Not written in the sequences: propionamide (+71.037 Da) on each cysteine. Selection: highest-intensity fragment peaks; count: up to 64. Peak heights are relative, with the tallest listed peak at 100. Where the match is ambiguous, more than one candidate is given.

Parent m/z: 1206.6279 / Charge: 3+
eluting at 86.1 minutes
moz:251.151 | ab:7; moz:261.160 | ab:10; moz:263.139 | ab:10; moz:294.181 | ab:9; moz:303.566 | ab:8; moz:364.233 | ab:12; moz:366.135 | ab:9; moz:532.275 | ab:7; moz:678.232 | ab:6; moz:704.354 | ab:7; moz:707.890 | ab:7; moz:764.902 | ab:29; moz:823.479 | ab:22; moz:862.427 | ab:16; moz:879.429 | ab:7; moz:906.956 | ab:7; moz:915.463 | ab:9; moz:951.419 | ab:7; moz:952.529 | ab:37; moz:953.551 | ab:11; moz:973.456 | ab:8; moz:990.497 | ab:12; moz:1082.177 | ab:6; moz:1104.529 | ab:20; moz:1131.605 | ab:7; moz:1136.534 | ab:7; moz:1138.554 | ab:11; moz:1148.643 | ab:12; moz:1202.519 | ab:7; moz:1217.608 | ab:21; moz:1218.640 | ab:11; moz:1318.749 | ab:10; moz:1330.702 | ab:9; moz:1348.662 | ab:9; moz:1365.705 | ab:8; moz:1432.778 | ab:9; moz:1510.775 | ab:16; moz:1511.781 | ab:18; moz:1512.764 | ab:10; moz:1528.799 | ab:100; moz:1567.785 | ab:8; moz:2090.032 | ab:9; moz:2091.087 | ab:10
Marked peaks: [(532.28, "y4"), (704.35, "y6"), (862.43, "y8"), (990.50, "y9"), (1104.53, "y10"), (1217.61, "y11"), (1330.70, "y12"), (1528.80, "y14"), (764.90, "y14++"), (251.15, "b2"), (364.23, "b3"), (823.48, "b7"), (952.53, "b8"), (1148.64, "b10"), (1318.75, "b12"), (1432.78, "b13"), (915.46, "b16++"), (973.46, "y9-NH3"), (1510.78, "y14-H2O"), (1511.78, "y14-NH3"), (1512.76, "y27-NH3++"), (1131.61, "b10-NH3"), (707.89, "b13-H2O++"), (906.96, "b16-NH3++"), (261.16, "int. FI")]
Sequence: LHLVNFVEPVGLNYSM[+15.9949]FIPTLLNQGTTAQQEK
P(correct): 99%
Modified residues: oxidation on M16
Monoisotopic mass: 3616.8600 Da
Share of listed intensity explained: 73%
Cleavages seen: 16 of 31
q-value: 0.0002
Observed mass: 3616.862 Da

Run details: Species: Bos taurus. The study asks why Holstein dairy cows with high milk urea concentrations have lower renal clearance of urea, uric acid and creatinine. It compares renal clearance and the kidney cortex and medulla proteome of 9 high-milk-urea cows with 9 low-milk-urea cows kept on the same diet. Sample conditions: strain: German Holstein; material: kidney cortex and medulla; medium: total mixed ration, 15% crude protein. The sample was digested using trypsin. The mass spectrometer was Q Exactive HF.